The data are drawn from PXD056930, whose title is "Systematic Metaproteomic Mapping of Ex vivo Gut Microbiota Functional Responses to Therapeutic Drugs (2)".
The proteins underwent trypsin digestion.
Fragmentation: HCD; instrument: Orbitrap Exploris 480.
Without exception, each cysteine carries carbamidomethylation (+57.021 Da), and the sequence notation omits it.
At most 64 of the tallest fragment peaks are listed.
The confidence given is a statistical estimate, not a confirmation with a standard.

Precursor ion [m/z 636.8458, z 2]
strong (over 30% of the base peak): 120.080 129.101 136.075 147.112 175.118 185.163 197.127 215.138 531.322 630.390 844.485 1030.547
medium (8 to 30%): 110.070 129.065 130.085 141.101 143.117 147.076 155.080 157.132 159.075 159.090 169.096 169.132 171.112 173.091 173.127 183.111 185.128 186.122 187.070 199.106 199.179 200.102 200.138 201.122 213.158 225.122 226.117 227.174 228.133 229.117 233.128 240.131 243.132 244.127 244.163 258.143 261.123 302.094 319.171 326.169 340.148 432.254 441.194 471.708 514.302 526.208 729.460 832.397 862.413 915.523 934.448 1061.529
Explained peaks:
m/z 175.12: y1
m/z 319.17: y3
m/z 432.25: y4
m/z 531.32: y5
m/z 630.39: y6
m/z 729.46: y7
m/z 844.49: y8
m/z 915.52: y9
m/z 1030.55: y10
m/z 243.13: b2
m/z 225.12: b2-H2O
m/z 340.15: b3-H2O
m/z 526.21: b5-H2O
m/z 215.14: a2
m/z 240.13: int. IGS-H2O
m/z 258.14: int. IGS
m/z 302.09: int. DAD
Peptide: ELDADVVVIGSR (confidence 0.99)
Theoretical neutral mass: 1271.6721 Da
Precursor neutral mass: 1271.677 Da
Order taken from the database: E1-L2, G10-S11